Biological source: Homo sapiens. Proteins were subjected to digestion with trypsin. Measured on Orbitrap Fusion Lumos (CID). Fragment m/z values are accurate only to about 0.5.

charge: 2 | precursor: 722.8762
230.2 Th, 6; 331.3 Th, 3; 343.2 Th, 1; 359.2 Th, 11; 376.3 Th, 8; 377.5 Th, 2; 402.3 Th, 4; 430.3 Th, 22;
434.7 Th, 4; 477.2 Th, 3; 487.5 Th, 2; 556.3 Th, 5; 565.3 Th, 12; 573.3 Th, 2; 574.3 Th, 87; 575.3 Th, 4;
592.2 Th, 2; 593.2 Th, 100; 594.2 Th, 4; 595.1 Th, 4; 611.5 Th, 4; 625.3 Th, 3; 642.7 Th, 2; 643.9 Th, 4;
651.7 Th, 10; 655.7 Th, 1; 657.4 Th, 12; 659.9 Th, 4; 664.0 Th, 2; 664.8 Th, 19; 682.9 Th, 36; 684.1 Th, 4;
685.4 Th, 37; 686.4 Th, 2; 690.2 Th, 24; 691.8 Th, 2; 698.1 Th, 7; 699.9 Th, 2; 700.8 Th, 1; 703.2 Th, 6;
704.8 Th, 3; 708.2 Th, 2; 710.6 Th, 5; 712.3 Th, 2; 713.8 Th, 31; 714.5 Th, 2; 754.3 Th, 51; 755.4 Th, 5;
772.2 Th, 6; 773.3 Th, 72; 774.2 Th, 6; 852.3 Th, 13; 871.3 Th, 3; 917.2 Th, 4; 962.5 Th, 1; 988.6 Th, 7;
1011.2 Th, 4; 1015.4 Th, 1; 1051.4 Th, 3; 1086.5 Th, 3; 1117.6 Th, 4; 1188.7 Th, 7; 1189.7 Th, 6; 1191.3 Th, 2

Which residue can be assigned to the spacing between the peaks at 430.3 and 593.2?
Delta = 162.9; match: tyrosine (Y) (residue mass 163.1).

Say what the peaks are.
376.3 -> y1 +K[+229.1629], 477.2 -> y2 +T, 574.3 -> y3 +P, 852.3 -> y5 +PT[+79.9663], 1086.5 -> y7 +AY, 359.2 -> b1 +[+229.1629]-E, 430.3 -> b2 +A, 593.2 -> b3 +Y, 690.2 -> b4 +P, 871.3 -> b5 +T[+79.9663], 556.3 -> y3-H2O, 657.4 -> y4-H3PO4, 754.3 -> y5-H3PO4, 988.6 -> y7-H3PO4, 773.3 -> b5-H3PO4, 1051.4 -> b7-H2O, 331.3 -> a1, 402.3 -> a2, 565.3 -> a3, 713.8 -> prec-H2O++, 594.2 -> b3 iso1, 774.2 -> b5-H3PO4 iso1

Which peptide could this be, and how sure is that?
[+229.1629]-EAYPT[+79.9663]PTK[+229.1629]
Confidence: confident

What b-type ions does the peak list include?
b1, b2, b3, b4 and b5.

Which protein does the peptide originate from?
Oxysterol-binding protein-related protein 8 (OSBPL8, Q9BZF1), residues 50 to 57.